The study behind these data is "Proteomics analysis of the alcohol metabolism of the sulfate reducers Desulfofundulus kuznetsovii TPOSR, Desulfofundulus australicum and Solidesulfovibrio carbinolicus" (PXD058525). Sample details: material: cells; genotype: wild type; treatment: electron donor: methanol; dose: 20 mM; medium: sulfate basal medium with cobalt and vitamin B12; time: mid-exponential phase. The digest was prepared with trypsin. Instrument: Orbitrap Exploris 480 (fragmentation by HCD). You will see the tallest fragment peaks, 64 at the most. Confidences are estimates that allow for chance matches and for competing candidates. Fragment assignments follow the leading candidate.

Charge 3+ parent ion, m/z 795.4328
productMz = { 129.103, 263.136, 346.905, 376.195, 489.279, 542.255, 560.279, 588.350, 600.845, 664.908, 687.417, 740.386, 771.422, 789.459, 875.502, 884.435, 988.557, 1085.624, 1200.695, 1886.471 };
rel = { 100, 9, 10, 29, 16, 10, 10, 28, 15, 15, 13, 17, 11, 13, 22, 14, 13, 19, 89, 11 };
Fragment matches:
376.195 y4
489.279 y5 +L
588.350 y6 +V
687.417 y7 +V
875.502 y9 +ST
1085.624 y11 +PL
542.255 b5-H2O
Ranking:
1. EETSLPITVVDDPLSTVVLGSGR 90%
Explained intensity: 30%
Cleavages seen: 6 of 22
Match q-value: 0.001
Source protein: Cell shape-determining protein MreB (mreB, A0A4P6HS81)
Residues: 310-332
Precursor neutral mass: 2383.277 Da